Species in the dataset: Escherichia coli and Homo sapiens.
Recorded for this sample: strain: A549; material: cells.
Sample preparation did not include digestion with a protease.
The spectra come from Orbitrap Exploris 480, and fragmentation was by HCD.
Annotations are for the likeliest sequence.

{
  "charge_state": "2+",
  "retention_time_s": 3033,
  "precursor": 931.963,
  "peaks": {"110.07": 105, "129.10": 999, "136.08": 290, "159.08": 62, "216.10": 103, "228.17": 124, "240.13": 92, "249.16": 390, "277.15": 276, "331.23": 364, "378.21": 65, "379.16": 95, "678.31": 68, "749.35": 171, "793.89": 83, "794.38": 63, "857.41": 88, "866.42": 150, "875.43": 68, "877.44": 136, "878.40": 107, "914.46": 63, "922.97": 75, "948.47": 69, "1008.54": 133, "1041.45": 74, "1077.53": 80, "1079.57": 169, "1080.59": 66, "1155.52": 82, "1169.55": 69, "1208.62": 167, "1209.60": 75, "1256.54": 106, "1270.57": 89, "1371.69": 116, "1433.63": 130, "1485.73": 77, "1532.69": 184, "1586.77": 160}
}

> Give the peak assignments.
249.16: a2 | 331.23: y3 | 136.08: immonium Y | 277.15: b2 | 1532.69: b13 | 1079.57: y10 | 1208.62: y11 | 1586.77: y14 | 866.42: b15 2+ | 1008.54: y9 | 1433.63: b12 | 228.17: int. VK | 1371.69: y12 | 216.10: int. TN | 1270.57: b11 | 857.41: b15-H2O 2+ | 793.89: y14 2+ | 1155.52: b10 | 1485.73: y13 | 922.97: p-H2O 2+ | 875.43: y15 2+ | 378.21: b3

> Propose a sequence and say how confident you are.
1) IYTNYEAGKDDYVKAL (confident, 99%)

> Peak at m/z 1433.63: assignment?
The signal at m/z 1433.63 is annotated b12: the first 12 residues (IYTNYEAGKDDY), charge 1+.

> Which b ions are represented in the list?
b2, b3, b10, b11, b12, b13 and b15.